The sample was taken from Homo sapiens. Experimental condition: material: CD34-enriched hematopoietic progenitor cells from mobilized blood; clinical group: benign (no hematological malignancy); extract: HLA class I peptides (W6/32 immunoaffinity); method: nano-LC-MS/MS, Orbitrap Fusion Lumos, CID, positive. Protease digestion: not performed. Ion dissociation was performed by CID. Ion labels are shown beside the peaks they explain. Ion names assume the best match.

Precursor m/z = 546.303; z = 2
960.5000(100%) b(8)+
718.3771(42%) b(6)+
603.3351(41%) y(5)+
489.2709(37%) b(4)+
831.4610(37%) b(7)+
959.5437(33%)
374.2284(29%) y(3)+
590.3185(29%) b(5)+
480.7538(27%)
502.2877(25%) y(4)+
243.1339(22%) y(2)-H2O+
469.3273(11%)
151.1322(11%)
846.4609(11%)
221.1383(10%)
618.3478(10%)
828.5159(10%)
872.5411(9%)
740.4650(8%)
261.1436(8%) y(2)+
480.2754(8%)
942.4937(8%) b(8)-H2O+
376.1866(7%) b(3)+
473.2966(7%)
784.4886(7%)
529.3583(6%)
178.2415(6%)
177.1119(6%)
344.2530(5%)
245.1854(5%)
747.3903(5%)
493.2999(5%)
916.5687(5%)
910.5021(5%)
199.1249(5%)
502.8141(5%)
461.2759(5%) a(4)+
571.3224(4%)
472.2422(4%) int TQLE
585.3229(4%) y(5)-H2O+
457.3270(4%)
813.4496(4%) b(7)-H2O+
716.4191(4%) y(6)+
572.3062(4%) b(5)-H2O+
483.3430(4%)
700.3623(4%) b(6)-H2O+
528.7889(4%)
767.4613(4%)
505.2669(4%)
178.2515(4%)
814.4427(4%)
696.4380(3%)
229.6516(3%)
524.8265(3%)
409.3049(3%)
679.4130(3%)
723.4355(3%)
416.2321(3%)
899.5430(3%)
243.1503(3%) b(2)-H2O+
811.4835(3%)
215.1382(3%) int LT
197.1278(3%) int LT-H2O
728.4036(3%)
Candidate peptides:
1) FLDLTQLEL [high, 99%]
Modifications: none
Explained intensity: 60%
Bonds covered: 6 of 8
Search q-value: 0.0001
Protein match: Multiple C2 and transmembrane domain-containing protein 1 (MCTP1, Q6DN14)
Residues: 344-352
Taxon: Homo sapiens
Order not shown by the fragments: F1-D3